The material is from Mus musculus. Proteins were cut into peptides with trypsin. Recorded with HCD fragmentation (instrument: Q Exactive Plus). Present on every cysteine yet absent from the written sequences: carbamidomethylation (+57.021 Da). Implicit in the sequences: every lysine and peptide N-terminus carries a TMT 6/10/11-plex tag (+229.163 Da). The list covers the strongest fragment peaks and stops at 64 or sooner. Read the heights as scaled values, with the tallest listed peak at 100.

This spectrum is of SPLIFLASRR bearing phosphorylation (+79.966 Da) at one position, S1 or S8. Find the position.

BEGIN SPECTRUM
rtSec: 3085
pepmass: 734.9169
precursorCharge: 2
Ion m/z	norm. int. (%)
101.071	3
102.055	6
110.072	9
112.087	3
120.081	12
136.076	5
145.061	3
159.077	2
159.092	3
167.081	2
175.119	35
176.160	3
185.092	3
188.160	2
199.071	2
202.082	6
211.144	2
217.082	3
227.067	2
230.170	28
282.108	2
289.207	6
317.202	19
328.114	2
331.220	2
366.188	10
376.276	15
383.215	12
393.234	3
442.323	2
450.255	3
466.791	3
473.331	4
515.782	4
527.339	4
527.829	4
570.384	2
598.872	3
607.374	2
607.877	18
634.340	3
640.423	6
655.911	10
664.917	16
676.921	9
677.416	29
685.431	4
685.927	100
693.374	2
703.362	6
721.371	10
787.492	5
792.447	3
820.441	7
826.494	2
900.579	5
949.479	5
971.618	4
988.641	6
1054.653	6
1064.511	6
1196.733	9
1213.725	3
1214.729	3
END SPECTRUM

The residue carrying it is S8: SPLIFLAS[Phospho]RR. b_1 at 317.202, b_4 at 640.423 and b_5 at 787.492 can be explained by S8 but not by S1.

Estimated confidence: 99%
Assigned peaks: 175.119 (y_1 +R), 331.220 (y_2 +R), 317.202 (b_1 +S), 527.339 (b_3 +PL), 640.423 (b_4 +I), 787.492 (b_5 +F), 900.579 (b_6 +L), 971.618 (b_7 +A), 1054.653 (y_9-H3PO4), 527.829 (y_9-H3PO4²⁺), 1196.733 (b_9-H3PO4), 598.872 (b_9-H3PO4²⁺), 289.207 (a_1), 685.927 (parent-H3PO4²⁺), 211.144 (int(PL)), 112.087 (R-NH3 immonium), 120.081 (F immonium), 230.170 (whole tag)